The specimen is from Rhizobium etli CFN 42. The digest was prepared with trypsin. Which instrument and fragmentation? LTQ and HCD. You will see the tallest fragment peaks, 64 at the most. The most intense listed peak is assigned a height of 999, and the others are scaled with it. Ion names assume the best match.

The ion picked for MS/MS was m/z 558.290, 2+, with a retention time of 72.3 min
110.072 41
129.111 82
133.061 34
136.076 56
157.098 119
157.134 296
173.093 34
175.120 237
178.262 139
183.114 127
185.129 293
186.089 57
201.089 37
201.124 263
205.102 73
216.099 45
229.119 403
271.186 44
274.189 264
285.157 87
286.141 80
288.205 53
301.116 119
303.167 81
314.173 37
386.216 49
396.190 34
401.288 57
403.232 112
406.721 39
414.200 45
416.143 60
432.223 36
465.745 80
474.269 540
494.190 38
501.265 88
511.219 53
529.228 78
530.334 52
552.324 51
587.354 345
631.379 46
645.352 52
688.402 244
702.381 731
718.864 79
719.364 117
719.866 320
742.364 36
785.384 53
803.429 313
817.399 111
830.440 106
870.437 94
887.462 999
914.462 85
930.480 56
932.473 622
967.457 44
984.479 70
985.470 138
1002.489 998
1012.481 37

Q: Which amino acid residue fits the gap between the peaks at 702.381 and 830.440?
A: Here the gap is 128.059, a match for glutamine (Q) with its residue mass of 128.059.

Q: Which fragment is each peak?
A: AE-CO internal = 173.09; y1+ = 175.12; GQ internal = 186.09; AE internal = 201.09; a2+ = 201.12; b2+ = 229.12; y2+ = 274.19; b3+ = 286.14; DGQ internal = 301.12; b4-H2O+ = 396.19; y3+ = 403.23; y7-H2O++ = 406.72; b4+ = 414.20; DGQD internal = 416.14; y4+ = 474.27; b5-H2O+ = 511.22; b5+ = 529.23; y5+ = 587.35; y6+ = 702.38; y7+ = 830.44; y8-NH3+ = 870.44; y8+ = 887.46; y9-H2O+ = 984.48; y9-NH3+ = 985.47; y9+ = 1002.49

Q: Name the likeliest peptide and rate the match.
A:
  IDGQDIAEVR [confident, 99%]
Likely co-fragmented peptide: IAEDGTEIIR (2+), giving b2+ = 185.13; y2+ = 288.21; b3+ = 314.17; y3+ = 401.29; y4+ = 530.33; y5+ = 631.38; y6+ = 688.40; y7+ = 803.43; y8+ = 932.47